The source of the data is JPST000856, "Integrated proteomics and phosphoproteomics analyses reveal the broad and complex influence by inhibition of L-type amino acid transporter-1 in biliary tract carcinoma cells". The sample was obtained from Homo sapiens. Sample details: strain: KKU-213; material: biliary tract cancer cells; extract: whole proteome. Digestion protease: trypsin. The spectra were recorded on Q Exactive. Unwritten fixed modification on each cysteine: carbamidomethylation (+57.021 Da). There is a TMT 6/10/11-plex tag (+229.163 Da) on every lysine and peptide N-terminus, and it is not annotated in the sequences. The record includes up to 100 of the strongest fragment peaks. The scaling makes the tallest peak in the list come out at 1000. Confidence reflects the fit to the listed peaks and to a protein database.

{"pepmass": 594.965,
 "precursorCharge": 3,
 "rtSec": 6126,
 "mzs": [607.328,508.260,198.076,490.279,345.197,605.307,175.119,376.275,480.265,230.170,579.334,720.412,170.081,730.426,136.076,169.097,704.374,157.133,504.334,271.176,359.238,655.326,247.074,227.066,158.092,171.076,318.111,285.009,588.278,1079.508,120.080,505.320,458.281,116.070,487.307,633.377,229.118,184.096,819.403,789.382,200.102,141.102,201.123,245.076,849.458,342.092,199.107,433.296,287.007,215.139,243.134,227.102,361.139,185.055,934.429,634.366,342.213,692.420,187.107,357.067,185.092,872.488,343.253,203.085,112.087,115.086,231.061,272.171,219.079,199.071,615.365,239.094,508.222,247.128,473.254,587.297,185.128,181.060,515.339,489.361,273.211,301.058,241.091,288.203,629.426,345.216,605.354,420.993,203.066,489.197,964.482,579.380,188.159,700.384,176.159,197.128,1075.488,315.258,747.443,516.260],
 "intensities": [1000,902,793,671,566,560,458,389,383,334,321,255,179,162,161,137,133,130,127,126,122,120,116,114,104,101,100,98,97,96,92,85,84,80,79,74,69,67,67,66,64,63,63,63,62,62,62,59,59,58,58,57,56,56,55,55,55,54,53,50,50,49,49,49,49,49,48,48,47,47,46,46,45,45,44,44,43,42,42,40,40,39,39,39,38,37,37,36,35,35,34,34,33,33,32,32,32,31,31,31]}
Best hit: DYVIEDDVN(+0.98)MAIR (almost certain, 99%)
Mods: deamidation on N9 | Elemental formula: C74[13C]4H124N17[15N]O27S | Matched intensity: 61% | Bond coverage: 12 of 12 | Taxon: Homo sapiens | Precursor neutral mass: 1781.873 Da | Order not shown by the fragments: none
Ion assignments: 112.09 (imm R-17) | 136.08 (imm Y) | 157.13 (internal-AI-28) | 158.09 (y1-17) | 175.12 (y1) | 185.13 (internal-AI) | 203.07 (internal-DD-28) | 203.09 (internal-MA) | 215.14 (internal-IE-28) | 219.08 (internal-N(+0.98)M-28) | 227.07 (internal-ED-18) | 230.17 (intact tag) | 231.06 (internal-DD) | 243.13 (internal-IE) | 245.08 (internal-ED) | 247.07 (internal-N(+0.98)M) | 271.18 (y2-17) | 288.20 (y2) | 318.11 (internal-N(+0.98)MA) | 342.21 (y3-17) | 345.20 (b1) | 359.24 (y3) | 473.25 (y4-17) | 480.27 (a2) | 490.28 (y4) | 508.26 (b2) | 579.33 (a3) | 588.28 (y5-17) | 605.31 (y5) | 607.33 (b3) | 692.42 (a4) | 704.37 (y6) | 720.41 (b4) | 819.40 (y7) | 849.46 (b5) | 934.43 (y8) | 964.48 (b6) | 1079.51 (b7)